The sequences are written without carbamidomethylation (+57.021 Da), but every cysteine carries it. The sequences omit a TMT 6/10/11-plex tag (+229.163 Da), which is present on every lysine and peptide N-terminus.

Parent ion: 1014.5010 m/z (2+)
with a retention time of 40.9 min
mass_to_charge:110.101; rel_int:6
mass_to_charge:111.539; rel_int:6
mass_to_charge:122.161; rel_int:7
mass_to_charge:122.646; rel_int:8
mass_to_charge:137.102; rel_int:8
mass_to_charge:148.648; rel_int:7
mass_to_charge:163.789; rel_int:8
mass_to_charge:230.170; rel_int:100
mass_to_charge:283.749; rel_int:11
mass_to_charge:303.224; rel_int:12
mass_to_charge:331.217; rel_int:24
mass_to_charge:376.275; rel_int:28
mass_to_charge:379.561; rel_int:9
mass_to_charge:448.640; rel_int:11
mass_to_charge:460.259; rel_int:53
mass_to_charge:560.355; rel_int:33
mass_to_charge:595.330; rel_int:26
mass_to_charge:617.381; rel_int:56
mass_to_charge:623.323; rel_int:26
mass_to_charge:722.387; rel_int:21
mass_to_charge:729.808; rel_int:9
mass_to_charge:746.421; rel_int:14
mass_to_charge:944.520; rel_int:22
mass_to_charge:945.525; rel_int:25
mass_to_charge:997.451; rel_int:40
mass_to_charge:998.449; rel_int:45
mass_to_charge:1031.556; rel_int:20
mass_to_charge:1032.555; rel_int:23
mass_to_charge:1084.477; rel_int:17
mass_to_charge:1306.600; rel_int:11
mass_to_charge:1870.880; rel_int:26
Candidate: TEYVCDSPTEGPSK
Est. probability: 99%
Formula: C81[13C]8H140N18[15N]2O31S
Calculated mass: 2026.9923 Da
Error: -2.4 ppm
Intensity explained: 84%
Protein match: Vezatin (Vezt, Q3ZK22)
Protein's organism: Mus musculus
Observed mass: 2026.987 Da
Order not fixed by the main ion series: C5-D6, P8-T9, P12-S13
Fragment ions: cleaved tag (230.17); y4 (617.38); b2 (460.26); b6 isotope (998.45); b6 (997.45); y3 (560.36); y1 (376.28); b3 (623.32); a3 (595.33); y7 isotope (945.53); b1 (331.22); y8 isotope (1032.56); y7 (944.52); b4 (722.39); y8 (1031.56); b7 (1084.48); y5 (746.42); a1 (303.22); y10 (1306.60)

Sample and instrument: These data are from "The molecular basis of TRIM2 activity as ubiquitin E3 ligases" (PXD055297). The study's record names Homo sapiens and Mus musculus. Conditions of this sample: method: TMT isobaric labelling, high pH reversed-phase fractionation, nanoLC-MS/MS DDA; fraction: fraction 7. Protein cleavage by trypsin. Fragmentation = HCD.